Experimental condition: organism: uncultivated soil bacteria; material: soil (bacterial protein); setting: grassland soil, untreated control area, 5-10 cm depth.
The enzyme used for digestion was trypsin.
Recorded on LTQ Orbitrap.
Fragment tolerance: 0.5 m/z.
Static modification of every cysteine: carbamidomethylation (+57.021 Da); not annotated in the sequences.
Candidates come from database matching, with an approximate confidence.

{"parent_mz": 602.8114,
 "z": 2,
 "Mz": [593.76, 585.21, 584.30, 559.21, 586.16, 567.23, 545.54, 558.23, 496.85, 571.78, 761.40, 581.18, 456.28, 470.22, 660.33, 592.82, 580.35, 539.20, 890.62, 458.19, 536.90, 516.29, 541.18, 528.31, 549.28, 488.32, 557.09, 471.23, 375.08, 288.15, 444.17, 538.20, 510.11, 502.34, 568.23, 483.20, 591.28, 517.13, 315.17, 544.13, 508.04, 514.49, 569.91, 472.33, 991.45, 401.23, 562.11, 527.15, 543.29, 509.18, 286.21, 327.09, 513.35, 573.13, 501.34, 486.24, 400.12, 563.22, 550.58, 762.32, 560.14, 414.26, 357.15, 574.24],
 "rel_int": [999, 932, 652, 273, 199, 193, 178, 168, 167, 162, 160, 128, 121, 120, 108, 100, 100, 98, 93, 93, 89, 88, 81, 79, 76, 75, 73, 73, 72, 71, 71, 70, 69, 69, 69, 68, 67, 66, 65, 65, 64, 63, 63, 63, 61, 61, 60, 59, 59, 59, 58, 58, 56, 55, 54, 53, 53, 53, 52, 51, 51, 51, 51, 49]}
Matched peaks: y2 at 288.15, b4 at 315.17, y3 at 401.23, b5 at 444.17, y4 at 458.19, b6-H2O at 527.15, y10-H2O++ at 536.90, y5-H2O at 541.18, y5 at 559.21, y5 iso1 at 560.14, precursor-H2O++ at 593.76, y6 at 660.33, y7 at 761.40, y7 iso1 at 762.32, y8 at 890.62
Candidate: GGAEETTTGIIR, uncertain; else GGAEETTTGILR, uncertain